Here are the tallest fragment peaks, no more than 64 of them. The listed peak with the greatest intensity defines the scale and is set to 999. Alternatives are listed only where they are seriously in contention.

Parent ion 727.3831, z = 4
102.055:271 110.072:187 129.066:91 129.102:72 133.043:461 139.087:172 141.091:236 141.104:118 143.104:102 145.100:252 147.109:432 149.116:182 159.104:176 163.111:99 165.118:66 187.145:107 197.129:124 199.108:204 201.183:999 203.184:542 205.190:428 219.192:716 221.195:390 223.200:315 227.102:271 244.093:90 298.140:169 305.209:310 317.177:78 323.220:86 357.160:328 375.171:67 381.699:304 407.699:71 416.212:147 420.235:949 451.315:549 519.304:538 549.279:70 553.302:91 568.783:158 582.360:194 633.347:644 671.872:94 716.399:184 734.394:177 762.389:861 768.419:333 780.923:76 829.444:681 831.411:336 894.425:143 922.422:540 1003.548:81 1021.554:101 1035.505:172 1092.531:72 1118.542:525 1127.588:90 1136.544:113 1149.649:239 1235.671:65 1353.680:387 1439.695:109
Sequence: [iTRAQ8plex]-DVNEC[Carbamidomethyl]LTIPEAC[Carbamidomethyl]K[iTRAQ8plex]GEMK[iTRAQ8plex] (prob. 99%)
Monoisotopic mass: 2905.5116 Da
Matched intensity: 49%
Cleavages seen: 13 of 16
Protein: EGF-containing fibulin-like extracellular matrix protein 2 (EFEMP2, A0A452EXQ1)
Protein's organism: Capra hircus
Stretches of unproven order: A11-K13, G14-E15
Identified fragments: 451.315 = y1 +K[iTRAQ8plex]; 582.360 = y2 +M; 768.419 = y4 +GE; 716.399 = y7++ +AC[Carbamidomethyl]K[iTRAQ8plex]; 780.923 = y8++ +E; 829.444 = y9++ +P; 553.302 = y9+++; 420.235 = b1 +[iTRAQ8plex]-D; 519.304 = b2 +V; 633.347 = b3 +N; 762.389 = b4 +E; 922.422 = b5 +C[Carbamidomethyl]; 1035.505 = b6 +L; 1136.544 = b7 +T; 671.872 = y6-H2O++; 1118.542 = b7-H2O; 734.394 = a4; 894.425 = a5; 298.140 = internal PEA; 357.160 = internal C[Carbamidomethyl]LT-H2O; 375.171 = internal C[Carbamidomethyl]LT; 102.055 = imm E; 133.043 = imm C(cam); 305.209 = tag ion

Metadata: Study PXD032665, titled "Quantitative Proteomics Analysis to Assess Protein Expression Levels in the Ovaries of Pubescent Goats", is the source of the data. This one is from Capra hircus. Recorded for this sample: strain: Anhui white goat; material: ovary; itraq mix: prepubertal and pubertal ovaries. Digest: trypsin. Measured on Q Exactive HF.